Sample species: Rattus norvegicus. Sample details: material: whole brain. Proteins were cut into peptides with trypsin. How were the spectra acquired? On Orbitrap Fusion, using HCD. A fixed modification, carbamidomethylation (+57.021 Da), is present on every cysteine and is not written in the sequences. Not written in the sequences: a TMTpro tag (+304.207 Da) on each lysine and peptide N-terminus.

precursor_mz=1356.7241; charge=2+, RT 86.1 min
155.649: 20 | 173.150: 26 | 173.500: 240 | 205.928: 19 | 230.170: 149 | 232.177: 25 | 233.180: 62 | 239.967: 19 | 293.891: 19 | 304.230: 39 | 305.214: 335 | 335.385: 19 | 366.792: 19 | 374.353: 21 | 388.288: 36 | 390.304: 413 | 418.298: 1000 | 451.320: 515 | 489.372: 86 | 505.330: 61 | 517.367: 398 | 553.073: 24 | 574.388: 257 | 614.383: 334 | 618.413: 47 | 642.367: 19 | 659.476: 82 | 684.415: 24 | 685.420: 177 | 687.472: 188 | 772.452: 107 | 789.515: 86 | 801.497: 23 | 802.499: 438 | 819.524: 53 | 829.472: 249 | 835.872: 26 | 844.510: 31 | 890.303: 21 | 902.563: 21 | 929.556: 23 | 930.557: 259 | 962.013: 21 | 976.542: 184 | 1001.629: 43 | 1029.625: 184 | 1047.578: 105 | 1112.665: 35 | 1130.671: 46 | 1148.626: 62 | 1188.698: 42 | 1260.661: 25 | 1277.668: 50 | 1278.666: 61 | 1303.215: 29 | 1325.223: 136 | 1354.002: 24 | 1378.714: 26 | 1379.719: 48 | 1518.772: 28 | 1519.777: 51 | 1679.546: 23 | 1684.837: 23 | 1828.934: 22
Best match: IVGLDQVTGM[+15.9949]TETAFGSAYK (prob. 0.99)
Elemental formula: C108[13C]14H196N24[15N]4O38S; Intensity explained: 78%; Bonds covered: 18 of 19; Organism: Rattus norvegicus; Neutral mass: 2711.434 Da
Marked peaks: [(305.214, "whole tag"), (390.304, "a1"), (418.298, "b1"), (451.320, "y1"), (489.372, "a2"), (517.367, "b2"), (574.388, "b3"), (614.383, "y2"), (659.476, "a4"), (685.420, "y3"), (687.472, "b4"), (772.452, "y4"), (802.499, "b5"), (829.472, "y5"), (902.563, "a6"), (930.557, "b6"), (976.542, "y6"), (1001.629, "a7"), (1029.625, "b7"), (1047.578, "y7"), (1112.665, "b8-H2O"), (1130.671, "b8"), (1148.626, "y8"), (1277.668, "y9"), (1278.666, "y9 isotope"), (1378.714, "y10"), (1518.772, "y12-CH4SO")]